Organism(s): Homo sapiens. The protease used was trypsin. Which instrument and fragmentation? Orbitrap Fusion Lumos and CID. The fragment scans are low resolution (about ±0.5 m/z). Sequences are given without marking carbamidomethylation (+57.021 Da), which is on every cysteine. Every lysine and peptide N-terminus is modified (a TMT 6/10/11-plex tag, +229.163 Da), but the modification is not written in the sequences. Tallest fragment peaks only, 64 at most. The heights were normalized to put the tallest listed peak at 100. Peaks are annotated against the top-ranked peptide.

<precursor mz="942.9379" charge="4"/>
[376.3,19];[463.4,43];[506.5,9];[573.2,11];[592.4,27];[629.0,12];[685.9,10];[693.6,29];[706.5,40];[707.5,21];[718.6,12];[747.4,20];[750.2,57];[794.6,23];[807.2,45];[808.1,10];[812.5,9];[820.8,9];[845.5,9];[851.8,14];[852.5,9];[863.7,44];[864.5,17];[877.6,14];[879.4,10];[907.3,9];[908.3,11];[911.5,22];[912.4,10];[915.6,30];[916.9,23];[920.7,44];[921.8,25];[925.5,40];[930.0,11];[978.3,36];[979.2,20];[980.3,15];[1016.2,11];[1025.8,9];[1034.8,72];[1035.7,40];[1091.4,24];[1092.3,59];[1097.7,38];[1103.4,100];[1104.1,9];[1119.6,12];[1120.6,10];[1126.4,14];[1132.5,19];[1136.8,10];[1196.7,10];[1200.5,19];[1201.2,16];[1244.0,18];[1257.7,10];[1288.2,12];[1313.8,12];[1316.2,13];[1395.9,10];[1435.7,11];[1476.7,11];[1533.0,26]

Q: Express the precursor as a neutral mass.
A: 3767.722 Da, calculated as (m/z − 1.00728) × 4.

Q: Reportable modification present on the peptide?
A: The answer is no.

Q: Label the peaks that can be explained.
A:
y1: 376.3
y2: 463.4
y3: 592.4
y4: 706.5
y8: 1196.7
y10^2: 685.9
y12^2: 794.6
y14^2: 908.3
y23^2: 1435.7
b9^2: 629.0
b10^2: 693.6
b11^2: 750.2
b12^2: 807.2
b13^2: 863.7
b14^2: 920.7
b15^2: 978.3
b16^2: 1034.8
b19^2: 1200.5
b20^2: 1244.0
b23^2: 1395.9
b14-H2O^2: 911.5
b16-H2O^2: 1025.8
y4+i: 707.5

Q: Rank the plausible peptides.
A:
1) EFHAGQIEDELNLNDINGCSSGCCLNESK, probability 99%

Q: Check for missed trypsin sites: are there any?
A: It has none.

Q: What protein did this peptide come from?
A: Protein phosphatase Slingshot homolog 2 (SSH2, Q76I76), residues 536 to 564.